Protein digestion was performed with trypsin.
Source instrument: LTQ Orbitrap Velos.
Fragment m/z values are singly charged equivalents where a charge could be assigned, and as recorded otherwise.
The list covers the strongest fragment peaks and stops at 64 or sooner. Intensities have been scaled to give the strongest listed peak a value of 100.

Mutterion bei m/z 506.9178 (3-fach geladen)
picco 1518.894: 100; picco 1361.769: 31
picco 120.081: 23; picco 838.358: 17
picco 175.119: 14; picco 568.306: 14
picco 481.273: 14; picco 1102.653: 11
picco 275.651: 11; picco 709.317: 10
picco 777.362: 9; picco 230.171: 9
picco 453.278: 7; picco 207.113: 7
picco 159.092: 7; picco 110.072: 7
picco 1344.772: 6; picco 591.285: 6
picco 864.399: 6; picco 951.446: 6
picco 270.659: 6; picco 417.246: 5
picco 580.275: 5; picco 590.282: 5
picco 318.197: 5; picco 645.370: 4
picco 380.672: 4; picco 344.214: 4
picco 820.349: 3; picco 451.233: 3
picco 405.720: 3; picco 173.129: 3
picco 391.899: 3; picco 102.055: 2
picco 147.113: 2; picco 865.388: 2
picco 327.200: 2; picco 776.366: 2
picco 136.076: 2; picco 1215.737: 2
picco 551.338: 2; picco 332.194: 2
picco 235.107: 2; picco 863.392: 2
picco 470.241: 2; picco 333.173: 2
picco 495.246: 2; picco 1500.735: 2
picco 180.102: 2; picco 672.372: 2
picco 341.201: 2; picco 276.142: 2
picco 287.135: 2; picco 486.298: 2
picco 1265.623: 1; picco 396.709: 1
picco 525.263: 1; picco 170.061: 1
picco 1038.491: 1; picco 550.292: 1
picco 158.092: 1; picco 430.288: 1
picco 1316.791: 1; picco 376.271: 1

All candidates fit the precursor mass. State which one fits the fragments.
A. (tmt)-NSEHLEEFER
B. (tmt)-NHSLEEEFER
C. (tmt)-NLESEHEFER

Pick B, (tmt)-NHSLEEEFER. b and y ions matched: 7 for A, 12 for B and 5 for C.

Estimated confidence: confident
Annotated peaks: {"immonium E": 102.055, "immonium H": 110.072, "immonium F": 120.081, "y1-NH3": 158.092, "y1": 175.119, "tag ion": 230.171, "b3-H2O++": 275.651, "b3-NH3++": 276.142, "y2-NH3": 287.135, "b4-H2O++": 332.194, "b4++": 341.201, "b1": 344.214, "b5-H2O++": 396.709, "b5++": 405.720, "y3": 451.233, "a2": 453.278, "b6++": 470.241, "b2": 481.273, "b3-H2O": 550.292, "b3": 568.306, "y4": 580.275, "y5": 709.317, "y6-H2O": 820.349, "y6": 838.358, "y7": 951.446}